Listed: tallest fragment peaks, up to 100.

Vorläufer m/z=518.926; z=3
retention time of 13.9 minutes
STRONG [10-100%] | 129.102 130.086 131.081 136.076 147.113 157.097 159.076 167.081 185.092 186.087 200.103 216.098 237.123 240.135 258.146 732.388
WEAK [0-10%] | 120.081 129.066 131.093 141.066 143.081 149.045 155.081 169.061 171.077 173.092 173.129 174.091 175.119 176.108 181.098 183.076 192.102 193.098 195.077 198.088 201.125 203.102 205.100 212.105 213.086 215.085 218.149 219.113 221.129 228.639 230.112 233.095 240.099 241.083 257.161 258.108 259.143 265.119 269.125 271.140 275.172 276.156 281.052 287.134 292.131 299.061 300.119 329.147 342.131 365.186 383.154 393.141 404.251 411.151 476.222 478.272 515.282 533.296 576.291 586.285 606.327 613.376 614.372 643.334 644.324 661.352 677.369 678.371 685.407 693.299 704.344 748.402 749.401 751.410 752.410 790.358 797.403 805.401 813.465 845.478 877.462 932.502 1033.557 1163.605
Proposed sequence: TYQETSLAQEKEK
Conf.: secure
Monoisotopic mass: 1553.7573 Da; Protein's organism: Gallus gallus; Precursor neutral mass: 1553.756 Da
Annotated peaks:
237.123	a2
129.102	y1-H2O
136.076	immonium Y
147.113	y1
732.388	y6
130.086	y1-NH3
258.146	y2-H2O
265.119	b2
661.352	y5
1033.557	y9
533.296	y4
932.502	y8
644.324	y5-NH3
845.478	y7
276.156	y2
365.186	a3
404.251	y3
643.334	y5-H2O
329.147	int(AQE)
515.282	y4-H2O
Further peaks fit a co-eluting peptide: SAGAAAQLM(ox)AK (2+), giving b2 159.076, b3 216.098, y2 218.149, b4 287.134, y4 478.272, y5 606.327, y6 677.369, y7 748.402

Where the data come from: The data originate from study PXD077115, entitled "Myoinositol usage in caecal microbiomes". This sample is of Gallus gallus origin. Conditions of this sample: material: enrichment culture cell pellet from caecal digesta; treatment: 13C-labelled myo-inositol, 1 mM; dose: 1 mM; time: 8 hour incubation; medium: anaerobic minimal medium, 39 °C. The proteins underwent trypsin digestion. Which instrument and fragmentation? Q Exactive HF and HCD.